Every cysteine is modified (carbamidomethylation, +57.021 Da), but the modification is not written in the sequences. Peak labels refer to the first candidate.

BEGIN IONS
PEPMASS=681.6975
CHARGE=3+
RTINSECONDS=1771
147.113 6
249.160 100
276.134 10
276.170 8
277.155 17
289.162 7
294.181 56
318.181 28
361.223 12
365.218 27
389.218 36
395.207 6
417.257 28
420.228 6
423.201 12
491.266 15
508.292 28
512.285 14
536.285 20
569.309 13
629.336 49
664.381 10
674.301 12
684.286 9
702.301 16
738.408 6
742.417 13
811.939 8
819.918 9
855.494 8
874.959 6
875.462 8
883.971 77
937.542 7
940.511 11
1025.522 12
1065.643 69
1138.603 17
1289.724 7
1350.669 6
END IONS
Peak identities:
y1 147.113
y3 417.257
y5 629.336
y6 742.417
y7 855.494
y9 1065.643
y11 1289.724
y12 2+ 738.408
y13 2+ 811.939
y15 2+ 883.971
y16 2+ 940.511
b2 277.155
y15-H2O 2+ 874.959
y15-NH3 2+ 875.462
a2 249.160
Peptide candidates:
  YIGSFWSHPLLIPDNRK (99%)
Elemental formula: C97H143N25O24; Calculated mass: 2042.0738 Da; Precursor error: -1.5 ppm; Backbone bonds with an ion: 11 of 16; Measured neutral mass: 2042.071 Da

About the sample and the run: Species of origin: Homo sapiens. Experimental condition: run type: fraction series; strain: MHCC97H; material: cells; health: hepatocellular carcinoma; method: Q Exactive, data-dependent LC-MS/MS; fraction: fraction 21. Tandem mass spectra were obtained by HCD.